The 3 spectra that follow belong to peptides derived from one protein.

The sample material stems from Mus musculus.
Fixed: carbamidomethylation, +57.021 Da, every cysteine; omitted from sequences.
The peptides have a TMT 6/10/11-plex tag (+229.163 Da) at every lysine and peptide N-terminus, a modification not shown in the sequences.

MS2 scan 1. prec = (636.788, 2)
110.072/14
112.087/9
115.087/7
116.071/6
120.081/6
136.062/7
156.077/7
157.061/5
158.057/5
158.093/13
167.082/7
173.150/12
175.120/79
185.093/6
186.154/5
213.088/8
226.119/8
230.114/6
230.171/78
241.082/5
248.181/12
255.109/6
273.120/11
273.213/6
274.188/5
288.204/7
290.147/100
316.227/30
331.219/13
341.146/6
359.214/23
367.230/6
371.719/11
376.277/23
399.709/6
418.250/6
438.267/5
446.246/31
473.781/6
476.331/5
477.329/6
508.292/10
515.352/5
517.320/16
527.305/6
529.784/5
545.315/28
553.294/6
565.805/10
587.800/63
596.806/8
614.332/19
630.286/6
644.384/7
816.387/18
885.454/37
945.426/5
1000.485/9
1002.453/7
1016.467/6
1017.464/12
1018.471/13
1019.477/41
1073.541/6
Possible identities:
1. ESVVS[Phospho]GDDR: secure, 99%
Annotated peaks: 112.087 Imm-R-NH3; 158.093 y1-NH3; 175.120 y1; 230.171 cleaved tag; 273.120 y2-NH3; 290.147 y2; 331.219 a1; 359.214 b1; 418.250 a2; 446.246 b2; 517.320 a3; 527.305 b3-H2O; 545.315 b3; 587.800 precursor-H3PO4++; 630.286 y6-H3PO4; 644.384 b4; 816.387 y8-H3PO4; 885.454 b7-H3PO4; 1000.485 b8-H3PO4

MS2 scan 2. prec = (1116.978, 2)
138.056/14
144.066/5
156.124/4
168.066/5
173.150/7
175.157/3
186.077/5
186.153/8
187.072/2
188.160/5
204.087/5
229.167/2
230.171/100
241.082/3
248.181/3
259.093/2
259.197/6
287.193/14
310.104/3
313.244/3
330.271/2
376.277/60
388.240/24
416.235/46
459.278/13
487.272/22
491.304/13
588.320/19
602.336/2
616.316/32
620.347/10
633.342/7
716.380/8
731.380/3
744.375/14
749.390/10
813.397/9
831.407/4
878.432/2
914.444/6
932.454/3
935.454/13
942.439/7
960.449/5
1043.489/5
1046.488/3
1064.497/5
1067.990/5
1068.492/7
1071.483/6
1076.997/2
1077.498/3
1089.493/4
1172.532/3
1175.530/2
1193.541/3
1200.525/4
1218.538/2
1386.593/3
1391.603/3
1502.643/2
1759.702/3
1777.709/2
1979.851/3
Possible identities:
1. GEAEQS[Phospho]EEEGEEEDK: secure, 99%
Annotated peaks: 187.072 int. EG; 230.171 cleaved tag; 241.082 int. EE-H2O; 259.093 int. EE; 259.197 a1; 287.193 b1; 376.277 y1; 388.240 a2; 416.235 b2; 459.278 a3; 487.272 b3; 491.304 y2; 588.320 a4; 602.336 y3-H2O; 616.316 b4; 620.347 y3; 716.380 a5; 731.380 y4-H2O; 744.375 b5; 749.390 y4; 813.397 b6-H3PO4; 878.432 y5; 935.454 y6; 942.439 b7-H3PO4; 1046.488 y7-H2O; 1064.497 y7; 1067.990 precursor-H3PO4++; 1068.492 precursor-H3PO4++ 13C; 1071.483 b8-H3PO4; 1175.530 y8-H2O; 1193.541 y8; 1200.525 b9-H3PO4; 1386.593 b11-H3PO4; 1391.603 y10-H3PO4; 1759.702 b14-H3PO4

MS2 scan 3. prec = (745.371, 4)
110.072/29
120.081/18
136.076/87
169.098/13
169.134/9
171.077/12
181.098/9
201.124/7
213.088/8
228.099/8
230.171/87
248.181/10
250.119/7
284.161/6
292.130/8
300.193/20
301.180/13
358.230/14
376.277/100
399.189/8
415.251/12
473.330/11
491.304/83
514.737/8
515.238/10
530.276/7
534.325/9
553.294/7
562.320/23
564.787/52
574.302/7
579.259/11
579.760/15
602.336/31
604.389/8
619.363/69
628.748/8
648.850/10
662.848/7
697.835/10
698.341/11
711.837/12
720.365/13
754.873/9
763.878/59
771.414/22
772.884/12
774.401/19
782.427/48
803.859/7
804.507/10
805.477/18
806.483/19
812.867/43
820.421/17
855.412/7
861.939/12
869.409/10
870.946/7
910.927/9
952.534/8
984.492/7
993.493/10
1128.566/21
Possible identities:
1. QGFPDRES[Phospho]PVSDLTSTGLYQDK: secure, 99%
Annotated peaks: 120.081 Imm-F; 136.076 Imm-Y; 213.088 int. PD; 230.171 cleaved tag; 284.161 int. PVS; 292.130 int. YQ; 301.180 y3-H2O++; 358.230 b1; 376.277 y1; 399.189 int. PVSD; 415.251 b2; 491.304 y2; 530.276 b7++; 534.325 a3; 562.320 b3; 564.787 b8-H3PO4++; 602.336 y3-NH3; 619.363 y3; 662.848 b10-H3PO4++; 711.837 b10++; 763.878 b12-H3PO4++; 774.401 b5; 782.427 y4; 803.859 b12-H2O++; 812.867 b12++; 820.421 b13-H3PO4++; 855.412 y20+++; 869.409 b13++; 870.946 b14-H3PO4++; 910.927 b14-H2O++; 952.534 y6; 993.493 b17-H3PO4++; 1128.566 b8-H3PO4

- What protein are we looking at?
  Microtubule-associated protein 1B (Map1b, P14873).